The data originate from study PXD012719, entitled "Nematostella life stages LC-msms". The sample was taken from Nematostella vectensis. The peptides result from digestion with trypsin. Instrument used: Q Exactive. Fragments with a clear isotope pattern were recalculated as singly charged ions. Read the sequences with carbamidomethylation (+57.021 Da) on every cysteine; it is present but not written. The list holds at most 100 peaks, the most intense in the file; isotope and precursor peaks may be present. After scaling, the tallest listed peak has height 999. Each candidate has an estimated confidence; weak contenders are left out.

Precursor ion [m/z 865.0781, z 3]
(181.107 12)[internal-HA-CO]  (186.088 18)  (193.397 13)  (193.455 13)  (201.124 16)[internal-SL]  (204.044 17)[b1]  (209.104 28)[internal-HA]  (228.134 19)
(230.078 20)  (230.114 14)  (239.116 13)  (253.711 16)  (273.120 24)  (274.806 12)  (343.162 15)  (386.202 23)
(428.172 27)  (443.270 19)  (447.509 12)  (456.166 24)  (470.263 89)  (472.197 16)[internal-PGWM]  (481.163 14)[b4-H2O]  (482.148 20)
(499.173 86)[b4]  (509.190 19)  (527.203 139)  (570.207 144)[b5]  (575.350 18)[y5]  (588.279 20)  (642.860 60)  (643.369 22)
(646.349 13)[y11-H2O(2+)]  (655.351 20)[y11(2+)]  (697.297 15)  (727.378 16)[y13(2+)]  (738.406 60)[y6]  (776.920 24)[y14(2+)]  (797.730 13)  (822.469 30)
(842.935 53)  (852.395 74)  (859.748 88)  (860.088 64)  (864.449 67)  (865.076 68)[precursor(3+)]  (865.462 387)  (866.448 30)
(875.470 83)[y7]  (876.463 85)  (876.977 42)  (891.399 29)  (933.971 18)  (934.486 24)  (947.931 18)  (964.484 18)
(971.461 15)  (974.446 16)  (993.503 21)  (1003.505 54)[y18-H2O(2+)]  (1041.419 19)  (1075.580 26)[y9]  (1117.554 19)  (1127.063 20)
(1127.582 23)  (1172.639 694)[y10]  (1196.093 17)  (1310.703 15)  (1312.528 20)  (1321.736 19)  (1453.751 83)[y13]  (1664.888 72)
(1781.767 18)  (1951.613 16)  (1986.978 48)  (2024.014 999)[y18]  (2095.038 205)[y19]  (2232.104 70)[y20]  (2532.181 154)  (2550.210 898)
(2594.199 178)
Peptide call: (+43.01)-CGTHAPGWMVGSHPSLHYSLVTR
Confidence: highly likely, 85%
Modifications: carbamylation on the N-terminus
Molecular formula: C113H169N35O32S2
Theoretical neutral mass: 2592.2114 Da
Explained intensity: 46%
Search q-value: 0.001
Measured neutral mass: 2592.212 Da
Order taken from the database: G2-T3, P6-M9, G11-S12, S15-L16, S19-R23